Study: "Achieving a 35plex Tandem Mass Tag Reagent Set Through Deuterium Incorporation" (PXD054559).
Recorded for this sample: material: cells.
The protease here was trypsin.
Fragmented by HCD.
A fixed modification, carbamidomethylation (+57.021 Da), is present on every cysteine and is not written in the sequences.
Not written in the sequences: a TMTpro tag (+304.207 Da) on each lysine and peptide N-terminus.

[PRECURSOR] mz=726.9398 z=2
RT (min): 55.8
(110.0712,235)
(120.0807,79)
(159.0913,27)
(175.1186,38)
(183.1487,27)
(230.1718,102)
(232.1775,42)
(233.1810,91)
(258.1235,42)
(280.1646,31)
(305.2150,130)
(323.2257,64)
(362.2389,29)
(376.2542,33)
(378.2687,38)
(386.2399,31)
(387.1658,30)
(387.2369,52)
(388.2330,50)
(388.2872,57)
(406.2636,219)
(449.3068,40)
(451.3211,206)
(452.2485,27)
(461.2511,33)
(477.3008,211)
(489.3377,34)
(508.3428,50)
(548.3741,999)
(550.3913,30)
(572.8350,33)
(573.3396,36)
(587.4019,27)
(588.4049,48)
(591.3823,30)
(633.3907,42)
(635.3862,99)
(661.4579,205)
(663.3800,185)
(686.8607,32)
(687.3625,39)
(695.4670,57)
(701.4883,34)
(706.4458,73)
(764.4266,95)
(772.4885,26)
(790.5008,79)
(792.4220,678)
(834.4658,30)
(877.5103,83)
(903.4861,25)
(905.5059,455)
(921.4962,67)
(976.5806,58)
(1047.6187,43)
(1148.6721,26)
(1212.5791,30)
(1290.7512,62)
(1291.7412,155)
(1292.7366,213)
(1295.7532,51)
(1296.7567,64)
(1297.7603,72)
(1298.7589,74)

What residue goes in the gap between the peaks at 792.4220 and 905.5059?
The spacing comes out at 113.0839. That corresponds to leucine or isoleucine (L/I), residue mass 113.0841.

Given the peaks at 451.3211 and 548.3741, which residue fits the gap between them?
The residue matching the gap of 97.0530 is proline (P), residue mass 97.0528.

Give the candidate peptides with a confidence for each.
#1 TAWELPK	confident, 99%

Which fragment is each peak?
immonium W (159.0913) | AW internal (258.1235) | cleaved tag (305.2150) | a1+ (378.2687) | AWE internal (387.1658) | y4-NH3++ (387.2369) | b1+ (406.2636) | a2+ (449.3068) | y1+ (451.3211) | b2+ (477.3008) | y2+ (548.3741) | a3+ (635.3862) | y3+ (661.4579) | b3+ (663.3800) | a4+ (764.4266) | y4-H2O+ (772.4885) | y4+ (790.5008) | b4+ (792.4220) | a5+ (877.5103) | b5+ (905.5059) | y5+ (976.5806) | y6+ (1047.6187)

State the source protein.
Mitogen-activated protein kinase 13 (MAPK13, O15264), residues 17 to 23.

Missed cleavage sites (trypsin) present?
Missed cleavages: none.